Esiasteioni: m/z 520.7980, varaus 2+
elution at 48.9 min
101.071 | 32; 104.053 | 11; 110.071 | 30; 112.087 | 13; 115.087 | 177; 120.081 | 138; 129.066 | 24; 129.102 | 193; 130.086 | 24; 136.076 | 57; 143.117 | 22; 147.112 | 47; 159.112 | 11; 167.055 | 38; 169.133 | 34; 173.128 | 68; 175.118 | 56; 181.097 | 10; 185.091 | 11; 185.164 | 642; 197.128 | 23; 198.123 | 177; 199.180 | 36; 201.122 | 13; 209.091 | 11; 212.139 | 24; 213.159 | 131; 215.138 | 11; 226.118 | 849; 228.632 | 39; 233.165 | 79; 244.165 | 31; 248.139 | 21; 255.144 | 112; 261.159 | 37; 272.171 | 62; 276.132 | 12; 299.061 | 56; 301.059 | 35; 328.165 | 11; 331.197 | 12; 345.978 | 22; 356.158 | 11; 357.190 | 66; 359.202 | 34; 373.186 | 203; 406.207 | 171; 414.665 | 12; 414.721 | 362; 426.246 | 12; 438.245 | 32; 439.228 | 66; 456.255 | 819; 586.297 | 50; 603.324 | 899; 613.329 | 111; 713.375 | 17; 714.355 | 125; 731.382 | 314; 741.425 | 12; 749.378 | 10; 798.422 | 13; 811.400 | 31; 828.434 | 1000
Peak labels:
* 175.118 = y1
* 272.171 = y2
* 359.202 = y3
* 456.255 = y4
* 228.632 = y4^2+
* 603.324 = y5
* 731.382 = y6
* 828.434 = y7
* 414.721 = y7^2+
* 213.159 = b2
* 255.144 = y2-17
* 438.245 = y4-18
* 439.228 = y4-17
* 586.297 = y5-17
* 713.375 = y6-18
* 714.355 = y6-17
* 357.190 = y6-18^2+
* 811.400 = y7-17
* 406.207 = y7-17^2+
* 185.164 = a2
* 185.091 = internal-PS
* 198.123 = internal-PQ-28
* 226.118 = internal-PQ
* 248.139 = internal-QF-28
* 276.132 = internal-QF
* 373.186 = internal-PQF
* 101.071 = Q immonium
* 112.087 = R-17 immonium
* 120.081 = F immonium
Possible sequences:
#1 VIPQFPSPR, probability 99%
Calculated mass: 1039.5815 Da | Error: -0.0 ppm | Matched intensity: 83% | Bond coverage: 7 of 8 | Protein: Anastral spindle 2, isoform A (ana2, Q9XZ31)

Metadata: The sample comes from Drosophila melanogaster. Digested with trypsin. Run on Q Exactive, fragmented with HCD.